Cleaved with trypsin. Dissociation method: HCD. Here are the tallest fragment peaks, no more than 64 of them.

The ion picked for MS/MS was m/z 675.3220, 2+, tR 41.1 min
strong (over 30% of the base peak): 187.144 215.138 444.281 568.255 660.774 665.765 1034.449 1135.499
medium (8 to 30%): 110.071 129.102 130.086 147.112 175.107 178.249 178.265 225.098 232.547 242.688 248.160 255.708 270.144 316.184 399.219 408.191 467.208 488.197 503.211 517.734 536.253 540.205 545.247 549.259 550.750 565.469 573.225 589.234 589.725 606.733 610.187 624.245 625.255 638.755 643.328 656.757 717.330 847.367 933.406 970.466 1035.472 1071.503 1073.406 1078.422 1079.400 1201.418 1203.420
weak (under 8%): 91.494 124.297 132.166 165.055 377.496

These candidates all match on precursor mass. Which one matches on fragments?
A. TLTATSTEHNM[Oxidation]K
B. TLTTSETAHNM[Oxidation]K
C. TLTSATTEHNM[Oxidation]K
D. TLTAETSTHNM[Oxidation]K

Choice B, TLTTSETAHNM[Oxidation]K.

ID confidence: very high
Fragment assignments: {"147.112": "y1", "408.191": "y3", "545.247": "y4", "717.330": "y6", "933.406": "y8", "467.208": "y8^2", "1034.449": "y9", "517.734": "y9^2", "1135.499": "y10", "568.255": "y10^2", "215.138": "b2", "316.184": "b3", "129.102": "y1-18", "130.086": "y1-17", "1071.503": "y10-64", "536.253": "y10-64^2", "399.219": "b4-18", "187.144": "a2", "110.071": "imm(H)"}